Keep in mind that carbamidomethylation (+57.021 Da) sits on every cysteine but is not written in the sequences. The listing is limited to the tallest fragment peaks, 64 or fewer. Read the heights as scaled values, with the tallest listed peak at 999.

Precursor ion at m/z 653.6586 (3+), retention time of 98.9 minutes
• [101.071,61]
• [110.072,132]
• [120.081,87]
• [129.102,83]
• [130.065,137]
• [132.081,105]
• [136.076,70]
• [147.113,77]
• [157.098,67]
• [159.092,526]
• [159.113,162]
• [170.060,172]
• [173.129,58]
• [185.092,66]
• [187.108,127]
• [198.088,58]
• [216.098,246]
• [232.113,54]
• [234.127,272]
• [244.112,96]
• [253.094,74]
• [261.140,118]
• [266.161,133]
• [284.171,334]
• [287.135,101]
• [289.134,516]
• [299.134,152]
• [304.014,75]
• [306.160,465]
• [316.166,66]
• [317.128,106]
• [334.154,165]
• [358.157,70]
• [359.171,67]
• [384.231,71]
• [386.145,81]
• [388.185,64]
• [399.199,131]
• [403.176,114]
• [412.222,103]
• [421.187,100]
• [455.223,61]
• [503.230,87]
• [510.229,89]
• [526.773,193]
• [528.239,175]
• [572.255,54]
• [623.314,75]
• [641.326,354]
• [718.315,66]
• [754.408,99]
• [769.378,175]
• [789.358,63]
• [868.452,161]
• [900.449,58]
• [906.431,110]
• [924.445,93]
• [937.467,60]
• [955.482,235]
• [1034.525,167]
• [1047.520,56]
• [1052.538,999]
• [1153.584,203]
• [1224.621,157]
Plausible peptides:
1. WFSVSQATPSNILEDHK, 99%
Modifications: none | Precursor mass error: +0.3 ppm | Matched intensity: 70% | Observed mass: 1957.954 Da
Identified fragments:
imm(Q)	101.07
imm(H)	110.07
imm(F)	120.08
y1-H2O	129.10
y1	147.11
internal PS-CO	157.10
imm(W)	159.09
internal SV-CO	159.11
internal PS	185.09
internal SV	187.11
internal SQ-H2O	198.09
internal SQ	216.10
internal DH	253.09
y2-H2O	266.16
y2	284.17
internal SQA	287.14
internal PSN	299.13
a2	306.16
b2	334.15
internal SQAT	388.19
y3	399.20
b3-H2O	403.18
internal PSNI	412.22
b3	421.19
y4-H2O	510.23
y9++	526.77
y4	528.24
y5-H2O	623.31
y5	641.33
b6-NH3	718.32
y6	754.41
b7-NH3	789.36
y7	868.45
y8-H2O	937.47
y8	955.48
y9-H2O	1034.53
y9	1052.54
y10	1153.58
y11	1224.62

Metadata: This sample is of Helicobacter cinaedi CCUG 18818 = ATCC BAA-847 origin. Recorded for this sample: strain: ATCC BAA-847. Enzyme: trypsin. Acquired on Q Exactive HF.